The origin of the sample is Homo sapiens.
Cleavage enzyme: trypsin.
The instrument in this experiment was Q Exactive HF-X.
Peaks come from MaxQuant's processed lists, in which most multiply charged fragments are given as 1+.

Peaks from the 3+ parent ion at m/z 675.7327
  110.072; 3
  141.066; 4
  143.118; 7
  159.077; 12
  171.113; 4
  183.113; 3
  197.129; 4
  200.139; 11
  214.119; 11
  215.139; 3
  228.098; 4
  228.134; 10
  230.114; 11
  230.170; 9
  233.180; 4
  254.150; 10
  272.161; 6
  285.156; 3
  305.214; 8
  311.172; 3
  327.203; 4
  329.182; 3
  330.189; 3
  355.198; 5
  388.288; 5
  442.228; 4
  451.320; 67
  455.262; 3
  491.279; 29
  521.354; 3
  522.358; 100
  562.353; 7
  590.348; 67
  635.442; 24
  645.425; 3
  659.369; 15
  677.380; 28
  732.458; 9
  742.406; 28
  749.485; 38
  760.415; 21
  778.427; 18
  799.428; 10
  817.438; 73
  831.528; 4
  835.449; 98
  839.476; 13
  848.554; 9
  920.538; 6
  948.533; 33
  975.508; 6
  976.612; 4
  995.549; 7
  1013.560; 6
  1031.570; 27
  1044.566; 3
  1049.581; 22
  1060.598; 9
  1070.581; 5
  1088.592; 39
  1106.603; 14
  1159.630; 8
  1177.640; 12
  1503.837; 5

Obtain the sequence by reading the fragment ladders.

In neutral form, the 3+ precursor at m/z 675.7327 has a mass of 2024.176 Da.

The y series goes from the C-terminus, and its starting value is water plus a proton (19.018):
y1 451.320: +432.302 = K(+304.21)
y2 522.358: +71.038 = A
y3 635.442: +113.084 = L/I
y4 749.485: +114.043 = N
y5 848.554: +99.069 = V
y(n) 976.612: +128.058 = a mass that would fit Q, or A + G
The gap from the last y ion to the whole peptide (MH+) is 1048.57, which corresponds to a gap, left open

b series, read from the N-terminus, starting from a proton (1.007):
b(n) 491.279: +490.272 = a mass that would fit W, or A + D, or E + G, after taking off the terminal +304.21
b(n) 590.348: +99.069 = V
b(n) 677.380: +87.032 = S
b(n) 778.427: +101.047 = T
b(n) 835.449: +57.022 = G
b(n) 948.533: +113.084 = L/I
b(n) 1049.581: +101.048 = T
b(n) 1106.603: +57.022 = G
b(n) 1177.640: +71.037 = A
b(n) 1503.837: +326.197 = a gap, left open
Delta (MH+ - H2O - last b): 503.34 = a mass that would fit A + K(+304.21)

From these steps alone: [gap 490.272]VSTGLTGAVNLAK(tmtpro). L = Leu or Ile.

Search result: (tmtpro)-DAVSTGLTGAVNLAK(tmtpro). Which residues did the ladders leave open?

The gap of 490.272 is (tmtpro)-DA, calculated 490.271.
Calculated mass 2024.176 Da; observed 2024.176 Da.

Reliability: 99%
Fragment ions:
- y2, 522.358
- b6, 835.449
- b6-18, 817.438
- y1, 451.320
- b3, 590.348
- b9-18, 1088.592
- y4, 749.485
- b7, 948.533
- b2, 491.279
- b4, 677.380
- b8-18, 1031.570
- y3, 635.442
- b8, 1049.581
- b5-18, 760.415
- b5, 778.427
- b4-18, 659.369
- b9, 1106.603
- b10, 1177.640
- int TG, 159.077
- int VN, 214.119
- int TGA, 230.114
- int NL-28, 200.139
- int TGL-18, 254.150
- int NL, 228.134
- y5, 848.554
- y4-17, 732.458
- cleaved tag, 305.214
- b10-18, 1159.630
- a3, 562.353
- int AV-28, 143.118
- a7, 920.538
- int TGL, 272.161
- b13, 1503.837
- int AV, 171.113
- int LT-18, 197.129
- int TG-18, 141.066
- y7, 976.612
- y5-17, 831.528
- int VNL, 327.203
- int LT, 215.139
- int AVN, 285.156
- int GLTG, 329.182